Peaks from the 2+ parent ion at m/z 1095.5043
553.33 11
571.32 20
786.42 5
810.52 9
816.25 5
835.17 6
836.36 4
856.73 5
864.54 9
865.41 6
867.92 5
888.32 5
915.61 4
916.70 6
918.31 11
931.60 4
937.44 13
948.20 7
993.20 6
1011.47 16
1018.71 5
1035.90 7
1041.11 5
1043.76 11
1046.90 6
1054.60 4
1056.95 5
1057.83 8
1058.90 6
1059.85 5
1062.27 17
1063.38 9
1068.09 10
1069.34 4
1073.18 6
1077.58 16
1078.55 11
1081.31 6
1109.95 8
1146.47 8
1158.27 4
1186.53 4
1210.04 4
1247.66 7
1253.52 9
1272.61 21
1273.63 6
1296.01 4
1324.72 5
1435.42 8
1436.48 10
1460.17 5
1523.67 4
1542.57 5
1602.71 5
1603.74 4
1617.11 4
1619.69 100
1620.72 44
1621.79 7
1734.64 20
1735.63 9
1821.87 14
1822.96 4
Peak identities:
y7 937.44
y10 +GDY 1272.61
y11 +Y 1435.42
y13 +PS 1619.69
y13++ 810.52
y14 +D 1734.64
y14++ 867.92
y15 +S 1821.87
y17++ +SI 1011.47
b6 571.32
b9 +PSY 918.31
b12 +GDY 1253.52
y13-NH3 1602.71
b6-H2O 553.33
y10 M+1 1273.63
y13-NH3 M+1 1603.74
y13 M+1 1620.72
y14 M+1 1735.63
y15 M+1 1822.96
Plausible peptides:
- PASISDPSYGDYTYQELQR (confidence 0.99)
Mods: none
Molecular formula: C96H140N24O35
Monoisotopic mass: 2188.9913 Da
Mass error: +1.3 ppm
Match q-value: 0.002
From protein: NAD-dependent epimerase/dehydratase domain-containing protein (KP509_25G030000, A0A8T2RR85)
Residues: 3-21
Taxon: Ceratopteris richardii
Neutral mass: 2188.994 Da
Specificity: one end was not made by the enzyme
Order not fixed by the main ion series: P1-A2, S3-I4, P7-S8, G10-Y12, T13-R19

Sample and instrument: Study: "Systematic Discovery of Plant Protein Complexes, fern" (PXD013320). Material from Ceratopteris richardii was analysed. Sample details: run type: fraction series; material: frond extract; extract: native extract, size exclusion chromatography. The digesting enzyme was trypsin. Spectrometer: Orbitrap Fusion. MS2 resolution: low (0.5 m/z tolerance).